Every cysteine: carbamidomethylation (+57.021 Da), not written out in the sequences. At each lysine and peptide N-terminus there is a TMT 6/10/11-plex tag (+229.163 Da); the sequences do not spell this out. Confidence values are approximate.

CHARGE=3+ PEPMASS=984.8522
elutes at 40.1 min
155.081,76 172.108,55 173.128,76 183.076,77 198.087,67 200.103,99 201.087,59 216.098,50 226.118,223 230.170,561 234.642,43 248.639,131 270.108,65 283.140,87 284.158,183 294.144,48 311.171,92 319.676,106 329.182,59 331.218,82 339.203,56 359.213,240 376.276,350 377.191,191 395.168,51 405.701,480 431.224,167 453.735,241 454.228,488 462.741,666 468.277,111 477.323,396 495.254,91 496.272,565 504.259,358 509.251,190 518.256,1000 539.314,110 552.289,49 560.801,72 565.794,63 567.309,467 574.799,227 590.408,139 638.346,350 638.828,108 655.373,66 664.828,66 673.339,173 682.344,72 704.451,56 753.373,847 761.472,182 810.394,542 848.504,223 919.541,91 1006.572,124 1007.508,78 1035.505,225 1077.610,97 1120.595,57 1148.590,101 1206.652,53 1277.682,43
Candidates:
1) EHAADGPQLQSLAQAEASASGNLTK (confidence 0.99)
Modifications: only the fixed ones; Chemical formula: C119[13C]8H208N34[15N]2O44; Intensity explained: 85%; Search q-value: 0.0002; Neutral mass: 2951.535 Da
Annotation:
155.081,76[internal GP] 172.108,55[internal AQ-CO] 173.128,76[?] 183.076,77[internal AE-H2O] 198.087,67[internal QS-H2O] 200.103,99[internal AQ] 201.087,59[internal AE] 216.098,50[internal QS] 226.118,223[internal PQ] 230.170,561[intact tag] 234.642,43[?] 248.639,131[b2^2] 270.108,65[internal DGP] 283.140,87[internal GPQ] 284.158,183[b3^2] 294.144,48[?] 311.171,92[internal LQS-H2O] 319.676,106[b4^2] 329.182,59[internal LQS] 331.218,82[a1] 339.203,56[internal PQL] 359.213,240[b1] 376.276,350[y1] 377.191,191[b5^2] 395.168,51[internal HAAD] 405.701,480[b6^2] 431.224,167[?] 453.735,241[?] 454.228,488[b7^2] 462.741,666[?] 468.277,111[a2] 477.323,396[y2] 495.254,91[?] 496.272,565[b2] 504.259,358[?] 509.251,190[b8-H2O^2] 518.256,1000[b8^2] 539.314,110[y9^2] 552.289,49[?] 560.801,72[?] 565.794,63[b9-H2O^2] 567.309,467[b3] 574.799,227[b9^2] 590.408,139[y3] 638.346,350[b4] 638.828,108[b10^2] 655.373,66[?] 664.828,66[?] 673.339,173[b11-H2O^2] 682.344,72[b11^2] 704.451,56[y4] 753.373,847[b5] 761.472,182[y5] 810.394,542[b6] 848.504,223[y6] 919.541,91[y7] 1006.572,124[y8] 1007.508,78[a8] 1035.505,225[b8] 1077.610,97[y9] 1120.595,57[a9] 1148.590,101[b9] 1206.652,53[y10] 1277.682,43[y11]

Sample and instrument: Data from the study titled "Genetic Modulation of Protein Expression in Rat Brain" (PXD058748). Source species: Rattus norvegicus. Sample conditions: material: whole brain. Enzymatic digestion was performed using trypsin. Fragmentation was carried out by HCD, with Orbitrap Fusion as the instrument.